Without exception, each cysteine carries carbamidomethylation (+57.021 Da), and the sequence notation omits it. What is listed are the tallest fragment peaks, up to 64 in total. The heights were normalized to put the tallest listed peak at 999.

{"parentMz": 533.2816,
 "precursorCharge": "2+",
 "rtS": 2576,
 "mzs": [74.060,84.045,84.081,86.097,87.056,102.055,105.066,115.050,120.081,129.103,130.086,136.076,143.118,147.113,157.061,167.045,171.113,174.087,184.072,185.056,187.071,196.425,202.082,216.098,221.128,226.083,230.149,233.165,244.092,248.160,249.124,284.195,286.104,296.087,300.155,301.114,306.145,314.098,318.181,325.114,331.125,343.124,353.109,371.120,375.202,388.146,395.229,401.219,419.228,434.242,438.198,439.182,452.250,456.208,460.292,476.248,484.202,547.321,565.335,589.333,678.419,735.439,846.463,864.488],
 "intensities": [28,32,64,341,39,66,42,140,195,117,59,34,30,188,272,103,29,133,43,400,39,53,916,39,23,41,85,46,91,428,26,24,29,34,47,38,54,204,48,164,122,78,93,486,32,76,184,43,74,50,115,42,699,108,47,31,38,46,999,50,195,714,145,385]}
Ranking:
- SNEGILGFTK, confident
Mods: none; Precursor error: -1.5 ppm; Matched intensity: 82%; Backbone bonds with an ion: 8 of 9; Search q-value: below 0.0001; Protein's organism: Sordaria macrospora; Precursor neutral mass: 1064.549 Da; Order taken from the database: S1-N2
Peak annotations:
74.060 immonium T
84.045 immonium E-H2O
84.081 immonium K-NH3
86.097 immonium L/I
87.056 immonium N
102.055 immonium E
120.081 immonium F
129.103 y1-H2O
130.086 y1-NH3
143.118 internal-GI-CO
147.113 y1
171.113 internal-GI
174.087 a2
184.072 b2-H2O
185.056 b2-NH3
187.071 internal-EG
202.082 b2
216.098 internal-NE-CO
221.128 internal-FT-CO
226.083 internal-NE-H2O
230.149 y2-H2O
244.092 internal-NE
248.160 y2
249.124 internal-FT
284.195 internal-GIL
300.155 internal-EGI
301.114 internal-NEG
306.145 internal-GFT
314.098 b3-NH3
318.181 internal-LGF
331.125 b3
371.120 b4-NH3
388.146 b4
395.229 y3
419.228 internal-LGFT
434.242 y4-H2O
452.250 y4
484.202 b5-NH3
547.321 y5-H2O
565.335 y5
678.419 y6
735.439 y7
864.488 y8

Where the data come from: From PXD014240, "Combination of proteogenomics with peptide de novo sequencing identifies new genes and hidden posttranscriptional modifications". Sample: Sordaria macrospora. Recorded for this sample: strain: R19027 (wild type); genotype: wild type; genome: PRJNA391581; material: mycelium; time: 7 days; medium: BMM liquid medium; method: trypsin digestion, pH 8. Peptides were generated by digestion with trypsin.